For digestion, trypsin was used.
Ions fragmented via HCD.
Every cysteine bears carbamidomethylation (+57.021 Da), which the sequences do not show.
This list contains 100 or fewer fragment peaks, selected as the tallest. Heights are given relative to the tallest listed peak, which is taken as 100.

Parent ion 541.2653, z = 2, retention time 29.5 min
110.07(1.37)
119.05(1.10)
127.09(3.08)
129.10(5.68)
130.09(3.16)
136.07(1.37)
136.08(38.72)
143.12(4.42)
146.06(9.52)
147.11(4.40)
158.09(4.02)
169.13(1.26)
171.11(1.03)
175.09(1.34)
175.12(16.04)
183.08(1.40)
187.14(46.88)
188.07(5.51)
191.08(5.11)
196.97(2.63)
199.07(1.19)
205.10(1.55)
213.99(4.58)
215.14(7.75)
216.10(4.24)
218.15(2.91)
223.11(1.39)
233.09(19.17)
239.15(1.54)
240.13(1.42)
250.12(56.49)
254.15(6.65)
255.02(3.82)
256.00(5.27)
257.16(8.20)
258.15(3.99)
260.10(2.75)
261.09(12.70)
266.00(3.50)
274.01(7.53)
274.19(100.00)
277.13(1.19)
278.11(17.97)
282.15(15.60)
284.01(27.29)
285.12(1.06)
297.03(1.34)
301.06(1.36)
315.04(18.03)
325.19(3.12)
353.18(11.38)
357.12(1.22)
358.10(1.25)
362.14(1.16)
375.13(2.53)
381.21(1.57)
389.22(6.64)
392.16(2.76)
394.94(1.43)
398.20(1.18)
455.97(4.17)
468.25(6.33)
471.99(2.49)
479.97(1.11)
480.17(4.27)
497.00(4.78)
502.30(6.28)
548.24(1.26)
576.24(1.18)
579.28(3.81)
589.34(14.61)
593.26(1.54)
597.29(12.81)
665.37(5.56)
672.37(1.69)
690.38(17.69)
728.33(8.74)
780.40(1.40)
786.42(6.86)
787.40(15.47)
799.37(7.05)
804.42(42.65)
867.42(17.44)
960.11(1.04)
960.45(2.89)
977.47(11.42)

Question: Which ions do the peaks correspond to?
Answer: 136.08 (imm(Y)) | 158.09 (y1-NH3) | 175.12 (y1) | 216.10 (int(NT)) | 250.12 (a2) | 257.16 (y2-NH3) | 260.10 (b2-H2O) | 261.09 (b2-NH3) | 274.19 (y2) | 278.11 (b2) | 375.13 (b3-NH3) | 389.22 (y3) | 392.16 (b3) | 502.30 (y4) | 589.34 (y5) | 672.37 (y6-H2O) | 690.38 (y6) | 786.42 (y7-H2O) | 787.40 (y7-NH3) | 804.42 (y7)

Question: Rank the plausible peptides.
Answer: NYNTSIDVR
Confidence: 90%